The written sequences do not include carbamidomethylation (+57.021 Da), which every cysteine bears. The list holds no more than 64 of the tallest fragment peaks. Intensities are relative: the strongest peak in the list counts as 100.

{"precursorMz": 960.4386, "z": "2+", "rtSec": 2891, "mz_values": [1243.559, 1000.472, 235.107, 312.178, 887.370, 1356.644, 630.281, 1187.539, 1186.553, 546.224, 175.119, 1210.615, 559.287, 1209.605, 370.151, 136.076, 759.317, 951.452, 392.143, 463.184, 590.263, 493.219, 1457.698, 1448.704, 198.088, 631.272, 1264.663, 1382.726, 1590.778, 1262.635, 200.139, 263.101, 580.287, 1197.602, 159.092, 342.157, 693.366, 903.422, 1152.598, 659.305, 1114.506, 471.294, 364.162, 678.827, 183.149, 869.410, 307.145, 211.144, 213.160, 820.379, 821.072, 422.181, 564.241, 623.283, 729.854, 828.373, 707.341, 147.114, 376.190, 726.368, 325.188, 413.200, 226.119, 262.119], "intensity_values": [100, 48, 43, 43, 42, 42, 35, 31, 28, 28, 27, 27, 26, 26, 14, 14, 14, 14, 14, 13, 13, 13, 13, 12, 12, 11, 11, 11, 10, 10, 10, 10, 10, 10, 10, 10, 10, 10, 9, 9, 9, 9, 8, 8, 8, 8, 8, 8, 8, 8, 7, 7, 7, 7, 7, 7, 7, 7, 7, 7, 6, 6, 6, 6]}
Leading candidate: N[Deamidated]FEATLGWLQEHACSR (99%)
PTMs: deamidation on N1 | Mass error: -0.3 ppm | Share of listed intensity explained: 52% | Backbone bonds with an ion: 13 of 15 | Precursor neutral mass: 1918.863 Da | Residues whose order the peaks leave open: N1-F2, C14-S15
What each peak is:
159.092  imm(W)
175.119  y1
235.107  a2
263.101  b2
392.143  b3
422.181  y3
463.184  b4
493.219  y4
546.224  b5-H2O
564.241  b5
630.281  y5
659.305  b6-H2O
678.827  y11^2
759.317  y6
820.379  y14-H2O^2
887.370  y7
951.452  p-H2O^2
1000.472  y8
1186.553  y9
1243.559  y10
1356.644  y11
1457.698  y12

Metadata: Species of origin: Homo sapiens. Recorded for this sample: run type: fraction series; strain: MHCC97H; material: cells; health: hepatocellular carcinoma; method: Q Exactive, data-dependent LC-MS/MS; fraction: fraction 13. Note that fragmentation was by HCD.